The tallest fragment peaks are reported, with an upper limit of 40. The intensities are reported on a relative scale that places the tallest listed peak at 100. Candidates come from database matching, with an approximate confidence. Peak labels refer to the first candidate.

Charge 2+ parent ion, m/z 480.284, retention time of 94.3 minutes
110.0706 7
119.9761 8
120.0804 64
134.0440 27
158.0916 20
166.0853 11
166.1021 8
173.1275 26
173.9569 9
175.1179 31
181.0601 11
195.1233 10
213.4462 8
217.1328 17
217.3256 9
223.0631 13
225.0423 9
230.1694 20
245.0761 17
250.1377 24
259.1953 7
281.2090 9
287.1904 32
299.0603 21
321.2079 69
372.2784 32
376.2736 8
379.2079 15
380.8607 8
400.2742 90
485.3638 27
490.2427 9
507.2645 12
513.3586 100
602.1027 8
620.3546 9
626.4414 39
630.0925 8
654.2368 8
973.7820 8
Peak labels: 134.0440 (y1) | 230.1694 (whole tag) | 245.0761 (y2-H2O) | 259.1953 (a1) | 287.1904 (b1) | 372.2784 (a2) | 400.2742 (b2) | 485.3638 (a3) | 513.3586 (b3) | 626.4414 (b4)
Assignment: [TMT6plex]-GLILAED
Certainty: 90%
PTMs: a TMT 6/10/11-plex tag on the N-terminus | Bond coverage: 5 of 6 | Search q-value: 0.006 | Source protein: Nucleolar and spindle-associated protein 1 (NUSAP1, Q9BXS6) | Residues: 435-441 | Stretches of unproven order: A5-E6

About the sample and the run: organism=Homo sapiens. The sample: strain: KKU-100; material: biliary tract cancer cells; extract: whole proteome. Digestion of the proteins employed trypsin. The mass spectrometer was Q Exactive.